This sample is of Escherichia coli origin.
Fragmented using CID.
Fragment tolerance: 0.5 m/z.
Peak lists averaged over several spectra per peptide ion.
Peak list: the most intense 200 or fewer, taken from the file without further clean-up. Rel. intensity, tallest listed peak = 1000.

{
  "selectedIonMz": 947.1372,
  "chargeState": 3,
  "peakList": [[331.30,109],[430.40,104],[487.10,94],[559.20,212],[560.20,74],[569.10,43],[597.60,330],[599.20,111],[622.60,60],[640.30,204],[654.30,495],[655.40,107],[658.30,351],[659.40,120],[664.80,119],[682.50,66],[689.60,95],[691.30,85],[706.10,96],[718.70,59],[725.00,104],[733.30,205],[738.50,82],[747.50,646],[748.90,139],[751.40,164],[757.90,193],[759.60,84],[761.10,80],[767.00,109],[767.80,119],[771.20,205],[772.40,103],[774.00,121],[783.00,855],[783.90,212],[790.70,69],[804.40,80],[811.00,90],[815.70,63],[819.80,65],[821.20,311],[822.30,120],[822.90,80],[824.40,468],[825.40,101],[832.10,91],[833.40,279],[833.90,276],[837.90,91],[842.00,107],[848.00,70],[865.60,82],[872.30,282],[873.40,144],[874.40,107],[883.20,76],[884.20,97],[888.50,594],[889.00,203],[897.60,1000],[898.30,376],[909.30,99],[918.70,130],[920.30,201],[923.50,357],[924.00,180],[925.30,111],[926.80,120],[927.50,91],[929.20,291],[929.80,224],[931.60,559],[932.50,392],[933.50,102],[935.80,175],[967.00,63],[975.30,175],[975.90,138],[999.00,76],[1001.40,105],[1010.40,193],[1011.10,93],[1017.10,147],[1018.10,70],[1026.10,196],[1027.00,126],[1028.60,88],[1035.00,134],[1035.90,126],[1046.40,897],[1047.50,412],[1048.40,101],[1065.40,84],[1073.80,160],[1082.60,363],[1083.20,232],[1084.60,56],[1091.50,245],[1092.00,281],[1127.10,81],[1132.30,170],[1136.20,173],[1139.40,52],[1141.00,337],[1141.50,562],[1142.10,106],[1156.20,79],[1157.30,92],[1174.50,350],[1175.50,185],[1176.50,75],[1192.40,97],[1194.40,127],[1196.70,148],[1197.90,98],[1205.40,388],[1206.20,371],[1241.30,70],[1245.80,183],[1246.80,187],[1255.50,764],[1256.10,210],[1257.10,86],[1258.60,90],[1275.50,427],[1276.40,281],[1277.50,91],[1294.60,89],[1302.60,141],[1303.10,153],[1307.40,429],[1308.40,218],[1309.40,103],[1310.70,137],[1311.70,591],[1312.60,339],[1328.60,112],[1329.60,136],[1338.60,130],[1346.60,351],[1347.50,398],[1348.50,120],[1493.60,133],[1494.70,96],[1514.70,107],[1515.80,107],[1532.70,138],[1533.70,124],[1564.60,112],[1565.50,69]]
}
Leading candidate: PGWVEHDPM[Oxidation]EIWATQSSTLVEVLAK 0.99
Intensity explained: 47% | Order not fixed by the main ion series: P1-E5, P8-E10
Interpreted peaks:
* 897.60 = b15²⁺
* 1046.40 = y10
* 783.00 = b13²⁺
* 1255.50 = b22²⁺
* 747.50 = b12²⁺
* 1311.70 = b23²⁺
* 1141.50 = b20²⁺
* 654.30 = b11²⁺
* 824.40 = b14-H2O²⁺
* 1307.40 = b11
* 1275.50 = y12
* 1047.50 = y10 13C
* 1347.50 = b24²⁺
* 1205.40 = b21²⁺
* 658.30 = y6
* 1346.60 = y13
* 1174.50 = y11
* 597.60 = b10²⁺
* 821.20 = b7
* 872.30 = y8
* 1276.40 = y12 13C
* 833.40 = b14²⁺
* 1091.50 = b19²⁺
* 1308.40 = b11 13C
* 559.20 = y5
* 640.30 = y6-H2O
* 1175.50 = y11 13C
* 1136.20 = y20²⁺
* 873.40 = y8 13C
* 1532.70 = y14
* 1035.00 = b18²⁺
* 1493.60 = b12
* 1194.40 = b10
* 1533.70 = y14 13C
* 659.40 = y6 13C
* 822.30 = b7 13C
* 1564.60 = b13
* 767.00 = y14²⁺
* 706.10 = b6
* 1494.70 = b12 13C
* 560.20 = y5 13C
* 1565.50 = b13 13C
* 569.10 = b5